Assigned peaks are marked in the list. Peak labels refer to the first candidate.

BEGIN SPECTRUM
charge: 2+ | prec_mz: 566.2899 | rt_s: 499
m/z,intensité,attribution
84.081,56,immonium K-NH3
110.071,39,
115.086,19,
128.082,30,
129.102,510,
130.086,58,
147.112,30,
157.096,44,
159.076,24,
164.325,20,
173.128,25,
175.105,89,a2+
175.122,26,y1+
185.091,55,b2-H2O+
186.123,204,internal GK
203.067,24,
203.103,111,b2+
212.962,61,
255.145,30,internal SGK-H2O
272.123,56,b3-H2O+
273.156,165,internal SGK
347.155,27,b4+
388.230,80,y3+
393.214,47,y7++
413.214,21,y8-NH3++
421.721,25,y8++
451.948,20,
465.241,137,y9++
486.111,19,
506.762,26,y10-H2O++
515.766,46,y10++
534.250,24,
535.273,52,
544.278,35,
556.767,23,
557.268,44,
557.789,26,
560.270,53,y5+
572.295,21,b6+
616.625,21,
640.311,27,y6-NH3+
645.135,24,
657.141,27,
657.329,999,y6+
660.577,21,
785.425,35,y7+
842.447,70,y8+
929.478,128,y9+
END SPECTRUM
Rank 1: TTSGKPGDNVR (prob. 99%)
PTMs: none
Elemental formula: C45H78N16O18
Calculated mass: 1130.5680 Da
Cleavages seen: 8 of 10
Taxon: Bos taurus
Neutral mass: 1130.565 Da

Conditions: Sample species: Bos taurus. Experimental condition: strain: German Holstein; material: kidney cortex and medulla; medium: total mixed ration, 15% crude protein. For digestion, trypsin was used. Recorded on Q Exactive HF.